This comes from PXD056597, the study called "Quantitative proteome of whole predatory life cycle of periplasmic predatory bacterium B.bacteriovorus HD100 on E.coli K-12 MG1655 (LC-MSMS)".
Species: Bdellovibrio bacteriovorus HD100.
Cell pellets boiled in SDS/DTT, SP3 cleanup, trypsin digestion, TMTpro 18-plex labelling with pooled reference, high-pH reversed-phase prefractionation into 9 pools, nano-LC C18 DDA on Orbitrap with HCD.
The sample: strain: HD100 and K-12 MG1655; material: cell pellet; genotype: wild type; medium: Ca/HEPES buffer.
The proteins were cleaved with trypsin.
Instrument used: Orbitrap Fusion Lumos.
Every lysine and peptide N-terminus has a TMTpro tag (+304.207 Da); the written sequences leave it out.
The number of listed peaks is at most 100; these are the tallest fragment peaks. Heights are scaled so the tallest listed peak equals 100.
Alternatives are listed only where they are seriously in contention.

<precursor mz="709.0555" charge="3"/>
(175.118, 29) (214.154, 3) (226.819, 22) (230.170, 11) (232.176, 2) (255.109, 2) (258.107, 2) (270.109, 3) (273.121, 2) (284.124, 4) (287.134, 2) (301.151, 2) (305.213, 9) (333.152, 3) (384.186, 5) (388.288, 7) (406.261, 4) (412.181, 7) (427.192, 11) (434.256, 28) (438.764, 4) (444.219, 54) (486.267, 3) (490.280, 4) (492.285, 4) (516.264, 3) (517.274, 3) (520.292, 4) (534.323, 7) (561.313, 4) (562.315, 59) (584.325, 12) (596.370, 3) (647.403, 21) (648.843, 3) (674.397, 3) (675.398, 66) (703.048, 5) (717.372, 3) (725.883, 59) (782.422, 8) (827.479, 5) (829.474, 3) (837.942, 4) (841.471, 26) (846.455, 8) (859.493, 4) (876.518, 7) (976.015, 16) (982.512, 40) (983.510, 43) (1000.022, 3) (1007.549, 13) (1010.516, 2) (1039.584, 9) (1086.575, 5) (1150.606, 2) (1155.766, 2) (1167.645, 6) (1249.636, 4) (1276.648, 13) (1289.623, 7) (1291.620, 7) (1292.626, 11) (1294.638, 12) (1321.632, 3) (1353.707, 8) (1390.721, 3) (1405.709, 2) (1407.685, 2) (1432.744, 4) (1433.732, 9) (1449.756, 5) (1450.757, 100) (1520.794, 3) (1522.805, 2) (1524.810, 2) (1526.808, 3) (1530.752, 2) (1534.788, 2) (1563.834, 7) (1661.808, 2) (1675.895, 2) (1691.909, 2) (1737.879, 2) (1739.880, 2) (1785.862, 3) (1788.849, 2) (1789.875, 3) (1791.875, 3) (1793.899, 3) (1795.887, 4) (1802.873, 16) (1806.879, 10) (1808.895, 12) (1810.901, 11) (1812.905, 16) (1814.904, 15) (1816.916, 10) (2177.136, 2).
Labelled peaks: y1 (175.118); y4 (444.219); y5 (876.518); y5²⁺ (438.764); y6 (1039.584); y6²⁺ (520.292); y7 (1167.645); y7²⁺ (584.325); y8²⁺ (648.843); y9 (1353.707); y10 (1450.757); y10²⁺ (725.883); y11 (1563.834); y11²⁺ (782.422); y12 (1691.909); y12²⁺ (846.455); b1 (434.256); b2 (562.315); b3 (675.398); b5 (829.474); b7 (1086.575); b8 (1249.636); b9²⁺ (841.471); b12²⁺ (976.015); y2-NH3 (273.121); y4-NH3 (427.192); y5-NH3 (859.493); y7-NH3 (1150.606); y10-H2O (1432.744); y10-NH3 (1433.732); y10-NH3²⁺ (717.372); y12-NH3²⁺ (837.942); a1 (406.261); a2 (534.323); a3 (647.403); prec-H2O³⁺ (703.048); int. EQ (258.107); int. PGD (270.109); int. PGE (284.124); int. PGEQ (412.181); int. YK (596.370); int. PGEQYK (1007.549); intact tag (305.213)
Top hit: EQIPGEQYKPGDR
Est. probability: 0.99
Mods: only the fixed ones | Chemical formula: C81[13C]14H151N21[15N]4O29 | Calculated monoisotopic mass: 2124.1461 Da | Mass error: -0.7 ppm | Share of listed intensity explained: 63% | Protein match: Transcription termination/antitermination protein NusA (nusA, Q6MMS7) | Location: 171-183 | Measured neutral mass: 2124.145 Da | Order not shown by the fragments: P10-D12